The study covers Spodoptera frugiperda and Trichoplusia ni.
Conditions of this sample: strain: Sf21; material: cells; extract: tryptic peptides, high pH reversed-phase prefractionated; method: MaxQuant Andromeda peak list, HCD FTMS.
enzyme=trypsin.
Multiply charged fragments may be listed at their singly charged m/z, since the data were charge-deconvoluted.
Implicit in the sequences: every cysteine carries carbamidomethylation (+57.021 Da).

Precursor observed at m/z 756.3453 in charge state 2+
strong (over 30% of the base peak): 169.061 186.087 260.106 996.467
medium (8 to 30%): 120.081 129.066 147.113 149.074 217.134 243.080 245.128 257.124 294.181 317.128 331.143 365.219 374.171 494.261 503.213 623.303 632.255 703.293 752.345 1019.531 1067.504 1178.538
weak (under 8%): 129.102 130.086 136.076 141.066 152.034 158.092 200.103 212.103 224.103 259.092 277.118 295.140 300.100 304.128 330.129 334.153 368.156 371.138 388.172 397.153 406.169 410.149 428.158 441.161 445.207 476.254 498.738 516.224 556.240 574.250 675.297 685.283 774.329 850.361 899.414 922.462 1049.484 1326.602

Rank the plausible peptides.
GQMQAPFEEEAFK
Confidence in the match: near certain

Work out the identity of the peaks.
ion	m/z
F immonium	120.081
y1-18	129.102
y1-17	130.086
y1	147.113
a2	158.092
b2-17	169.061
b2	186.087
internal-QA	200.103
internal-PF-28	217.134
internal-PF	245.128
internal-EE	259.092
internal-QM	260.106
internal-FE	277.118
y2	294.181
b3-17	300.100
b3	317.128
internal-EEA	330.129
internal-MQA	331.143
y3	365.219
internal-PFE	374.171
b4-17	428.158
internal-APFE	445.207
y4-18	476.254
y4	494.261
y8(2+)	498.738
internal-PFEE	503.213
b5	516.224
y5	623.303
internal-PFEEE	632.255
internal-PFEEEA	703.293
y6	752.345
y7	899.414
y8	996.467
y9-18	1049.484
y9	1067.504
y10-17	1178.538
y11	1326.602

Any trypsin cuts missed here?
The peptide contains none.

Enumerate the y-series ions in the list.
y1, y2, y3, y4, y5, y6, y7, y8, y9 and y11.